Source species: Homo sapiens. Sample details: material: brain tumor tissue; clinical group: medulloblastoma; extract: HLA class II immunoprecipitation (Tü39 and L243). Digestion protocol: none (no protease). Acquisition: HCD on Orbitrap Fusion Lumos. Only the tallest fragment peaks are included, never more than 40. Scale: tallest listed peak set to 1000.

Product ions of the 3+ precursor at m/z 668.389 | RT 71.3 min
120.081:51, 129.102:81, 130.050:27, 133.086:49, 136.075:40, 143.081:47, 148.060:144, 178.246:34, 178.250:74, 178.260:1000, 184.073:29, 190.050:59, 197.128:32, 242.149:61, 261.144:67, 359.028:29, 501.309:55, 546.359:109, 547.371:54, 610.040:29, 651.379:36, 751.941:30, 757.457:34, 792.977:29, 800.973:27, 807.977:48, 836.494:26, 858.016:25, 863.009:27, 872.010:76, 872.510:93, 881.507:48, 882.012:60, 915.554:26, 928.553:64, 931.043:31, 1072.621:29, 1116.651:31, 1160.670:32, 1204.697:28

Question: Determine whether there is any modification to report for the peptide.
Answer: No modifications to list.

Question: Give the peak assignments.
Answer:
- 148.060: y(1) +E
- 261.144: y(2) +L
- 915.554: y(9)
- 807.977: y(15)++
- 881.507: y(16)++ +F
- 931.043: y(17)++ +V
- 143.081: b(2) +AA
- 242.149: b(3) +V
- 757.457: b(14)++
- 792.977: b(15)++ +A
- 836.494: b(16)++ +S
- 872.010: b(17)++ +A
- 928.553: b(18)++ +L
- 130.050: y(1)-H2O
- 863.009: b(17)-H2O++
- 120.081: imm(F)
- 872.510: b(17)++ isotope
- 882.012: y(16)++ isotope

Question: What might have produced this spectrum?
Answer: AAVFTKNLDKALKLASALE
Match confidence: 99%

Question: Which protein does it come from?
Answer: Retinaldehyde dehydrogenase 3 (ALDH1A3, P47895), residues 441 to 459.

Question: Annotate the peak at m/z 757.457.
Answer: Assignment for m/z 757.457: b(14)++, i.e. the first 14 residues (AAVFTKNLDKALKL), charge 2+.

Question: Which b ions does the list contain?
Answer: b2, b3, b14, b15, b16, b17 and b18.